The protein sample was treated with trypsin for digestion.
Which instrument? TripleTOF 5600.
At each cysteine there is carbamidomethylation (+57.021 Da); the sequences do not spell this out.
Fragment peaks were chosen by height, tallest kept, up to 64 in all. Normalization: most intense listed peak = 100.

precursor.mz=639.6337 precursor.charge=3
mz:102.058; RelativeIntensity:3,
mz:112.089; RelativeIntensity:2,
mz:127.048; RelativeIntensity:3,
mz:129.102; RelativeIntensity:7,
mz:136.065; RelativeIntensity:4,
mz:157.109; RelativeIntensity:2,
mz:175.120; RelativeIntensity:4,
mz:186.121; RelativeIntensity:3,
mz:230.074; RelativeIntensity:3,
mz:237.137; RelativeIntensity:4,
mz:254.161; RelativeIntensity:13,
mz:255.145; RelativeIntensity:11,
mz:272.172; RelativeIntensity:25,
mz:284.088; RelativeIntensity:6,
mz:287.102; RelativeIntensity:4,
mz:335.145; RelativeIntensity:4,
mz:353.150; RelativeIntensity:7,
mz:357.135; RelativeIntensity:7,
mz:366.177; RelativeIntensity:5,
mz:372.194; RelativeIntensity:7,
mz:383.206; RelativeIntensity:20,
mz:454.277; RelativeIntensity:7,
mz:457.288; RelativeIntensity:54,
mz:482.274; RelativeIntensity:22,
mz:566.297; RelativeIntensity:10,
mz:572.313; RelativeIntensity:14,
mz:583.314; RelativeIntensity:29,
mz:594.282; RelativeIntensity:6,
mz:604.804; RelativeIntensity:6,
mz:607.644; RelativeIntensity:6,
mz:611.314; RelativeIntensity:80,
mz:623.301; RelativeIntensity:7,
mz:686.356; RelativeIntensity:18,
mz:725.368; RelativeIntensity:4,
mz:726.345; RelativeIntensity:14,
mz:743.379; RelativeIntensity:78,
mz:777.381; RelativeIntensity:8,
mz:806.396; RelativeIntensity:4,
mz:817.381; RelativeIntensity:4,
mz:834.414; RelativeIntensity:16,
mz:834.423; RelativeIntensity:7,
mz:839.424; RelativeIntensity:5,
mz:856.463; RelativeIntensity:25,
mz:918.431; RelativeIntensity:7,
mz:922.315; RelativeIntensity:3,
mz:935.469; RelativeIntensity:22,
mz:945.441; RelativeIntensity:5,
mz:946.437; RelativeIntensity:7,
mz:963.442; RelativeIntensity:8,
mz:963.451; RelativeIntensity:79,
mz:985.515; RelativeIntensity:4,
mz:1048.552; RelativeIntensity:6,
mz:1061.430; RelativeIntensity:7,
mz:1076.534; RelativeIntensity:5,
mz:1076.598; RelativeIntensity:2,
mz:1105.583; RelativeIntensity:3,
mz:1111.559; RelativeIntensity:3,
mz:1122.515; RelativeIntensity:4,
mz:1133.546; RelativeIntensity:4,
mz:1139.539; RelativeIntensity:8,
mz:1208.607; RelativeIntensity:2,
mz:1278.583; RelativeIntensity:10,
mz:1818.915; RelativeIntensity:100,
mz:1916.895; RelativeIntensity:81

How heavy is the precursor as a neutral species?
(m/z − 1.00728) × 3 = 1915.879 Da.

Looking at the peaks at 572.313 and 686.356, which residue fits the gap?
Spacing 114.043 -> asparagine (N), residue mass 114.043.

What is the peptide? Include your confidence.
RPEVEPS[+79.9663]GELGNDGKPR
Match confidence: almost certain, 99%

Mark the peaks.
1916.895,precursor
611.314,b5
963.451,b9-98
743.379,y7
457.288,y4
272.172,y2
856.463,y8
482.274,b4
383.206,b3
686.356,y6
834.414,b8-98
726.345,y7-17
572.313,y5
254.161,b2
255.145,y2-17
777.381,b7-98
454.277,a4
372.194,y7(2+)
1061.430,b9
594.282,b5-17
604.804,y12-98(2+)
366.177,b3-17
1076.534,b10-98
1133.546,b11-98
237.137,b2-17
725.368,y7-18
985.515,y9
175.120,y1
1111.559,y11-98
157.109,y1-18
1208.607,y12-98

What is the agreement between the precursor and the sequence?
The theoretical value, m/z 639.6336, yields a relative error of +0.2 ppm.

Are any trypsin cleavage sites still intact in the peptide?
No missed cleavages.

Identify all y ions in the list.
y1, y2, y4, y5, y6, y7, y8 and y9.